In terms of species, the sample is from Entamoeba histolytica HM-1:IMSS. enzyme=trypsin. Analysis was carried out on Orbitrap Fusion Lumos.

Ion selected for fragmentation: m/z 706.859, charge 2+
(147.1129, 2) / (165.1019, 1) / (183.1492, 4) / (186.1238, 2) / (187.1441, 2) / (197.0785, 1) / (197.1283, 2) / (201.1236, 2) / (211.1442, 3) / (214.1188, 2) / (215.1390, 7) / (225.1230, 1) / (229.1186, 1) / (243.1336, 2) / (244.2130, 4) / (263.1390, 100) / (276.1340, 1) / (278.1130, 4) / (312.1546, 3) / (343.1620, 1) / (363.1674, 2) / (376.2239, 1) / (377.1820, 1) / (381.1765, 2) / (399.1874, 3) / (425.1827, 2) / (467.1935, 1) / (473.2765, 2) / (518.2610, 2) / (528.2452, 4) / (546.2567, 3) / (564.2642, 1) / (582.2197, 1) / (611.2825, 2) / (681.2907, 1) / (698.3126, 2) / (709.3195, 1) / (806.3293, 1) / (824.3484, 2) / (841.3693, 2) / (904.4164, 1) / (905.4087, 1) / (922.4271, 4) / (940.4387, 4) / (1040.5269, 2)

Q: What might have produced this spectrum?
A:
1) ELSSFYNVPLPF, probability 0.99

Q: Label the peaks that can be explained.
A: {"263.1390": "y2 +PF", "376.2239": "y3 +L", "473.2765": "y4 +P", "243.1336": "b2 +EL", "564.2642": "b5 +SSF", "841.3693": "b7 +YN", "940.4387": "b8 +V", "225.1230": "b2-18", "312.1546": "b3-18", "399.1874": "b4-18", "546.2567": "b5-18", "709.3195": "b6-18", "824.3484": "b7-17", "922.4271": "b8-18", "215.1390": "a2", "183.1492": "int PL-28", "186.1238": "int NV-28", "197.1283": "int VP", "201.1236": "int LS", "211.1442": "int PL", "214.1188": "int NV", "278.1130": "int YN", "377.1820": "int YNV", "425.1827": "int FYN"}

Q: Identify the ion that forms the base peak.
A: The peak at m/z 263.1390 is y2: the last 2 residues (PF), charge 1+.

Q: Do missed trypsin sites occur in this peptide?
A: No, none.